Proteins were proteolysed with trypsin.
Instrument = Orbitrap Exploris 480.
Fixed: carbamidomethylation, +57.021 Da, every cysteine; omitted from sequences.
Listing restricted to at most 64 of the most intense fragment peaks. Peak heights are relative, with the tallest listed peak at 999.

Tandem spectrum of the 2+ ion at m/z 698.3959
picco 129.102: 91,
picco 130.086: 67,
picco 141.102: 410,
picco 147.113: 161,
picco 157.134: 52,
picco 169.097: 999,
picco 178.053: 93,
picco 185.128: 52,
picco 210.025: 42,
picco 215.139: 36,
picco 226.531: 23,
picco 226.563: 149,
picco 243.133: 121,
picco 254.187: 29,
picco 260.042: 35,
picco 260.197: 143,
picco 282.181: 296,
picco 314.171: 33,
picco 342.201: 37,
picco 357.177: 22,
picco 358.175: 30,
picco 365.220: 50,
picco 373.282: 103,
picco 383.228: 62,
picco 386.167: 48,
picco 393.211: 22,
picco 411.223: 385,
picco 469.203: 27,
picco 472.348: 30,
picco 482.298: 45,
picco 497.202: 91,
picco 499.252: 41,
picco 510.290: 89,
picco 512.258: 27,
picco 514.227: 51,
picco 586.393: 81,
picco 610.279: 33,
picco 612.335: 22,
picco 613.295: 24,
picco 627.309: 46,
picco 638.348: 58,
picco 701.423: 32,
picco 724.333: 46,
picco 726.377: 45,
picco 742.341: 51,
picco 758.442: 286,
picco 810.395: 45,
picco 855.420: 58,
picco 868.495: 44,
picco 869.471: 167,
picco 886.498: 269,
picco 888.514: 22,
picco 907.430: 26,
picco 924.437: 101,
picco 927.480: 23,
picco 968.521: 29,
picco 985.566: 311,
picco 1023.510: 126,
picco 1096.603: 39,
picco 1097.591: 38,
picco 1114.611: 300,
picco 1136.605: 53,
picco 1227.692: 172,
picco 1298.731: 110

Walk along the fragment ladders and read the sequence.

The 2+ precursor at m/z 698.3959 corresponds to a neutral mass of 1394.777 Da.

y ions in order from the C-terminus, measured from water plus a proton (19.018):
y1 147.113: +128.095 = K
y2 260.197: +113.084 = L/I
y3 373.282: +113.085 = L/I
y4 472.348: +99.066 = V
y5 586.393: +114.045 = N
y6 701.423: +115.030 = D
y7 758.442: +57.019 = G
y8 886.498: +128.056 = Q
y9 985.566: +99.068 = V
y10 1114.611: +129.045 = E
y11 1227.692: +113.081 = L/I
y12 1298.731: +71.039 = A
From the end of the y ladder to the whole peptide (MH+): 97.05 = P

b series, read from the N-terminus, starting from a proton (1.007):
b2 169.097: +168.090 = possibly A + P
b3 282.181: +113.084 = L/I
b4 411.223: +129.042 = E
b5 510.290: +99.067 = V
b6 638.348: +128.058 = Q
b8 810.395: +172.047 = possibly D + G
b9 924.437: +114.042 = N
b10 1023.510: +99.073 = V
Step from the last b ion to MH+ less water: 354.26 = a gap, not read here

The peptide matched here is PAIEVQGDNVIIK; its mass is calculated as 1394.777 Da. The mass differences alone cannot distinguish L from I.

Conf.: 99%
Identified fragments: [(129.102, "y1-H2O"), (130.086, "y1-NH3"), (141.102, "a2"), (147.113, "y1"), (157.134, "int(AI-CO)"), (169.097, "b2"), (185.128, "int(AI)"), (215.139, "int(IE-CO)"), (243.133, "int(IE)"), (254.187, "a3"), (260.197, "y2"), (282.181, "b3"), (314.171, "int(AIE)"), (342.201, "int(IEV)"), (357.177, "int(EVQ)"), (373.282, "y3"), (383.228, "a4"), (386.167, "int(GDNV)"), (393.211, "b4-H2O"), (411.223, "b4"), (472.348, "y4"), (482.298, "a5"), (510.290, "b5"), (586.393, "y5"), (638.348, "b6"), (701.423, "y6"), (758.442, "y7"), (810.395, "b8"), (868.495, "y8-H2O"), (869.471, "y8-NH3"), (886.498, "y8"), (924.437, "b9"), (985.566, "y9"), (1023.510, "b10"), (1096.603, "y10-H2O"), (1097.591, "y10-NH3"), (1114.611, "y10"), (1227.692, "y11"), (1298.731, "y12")]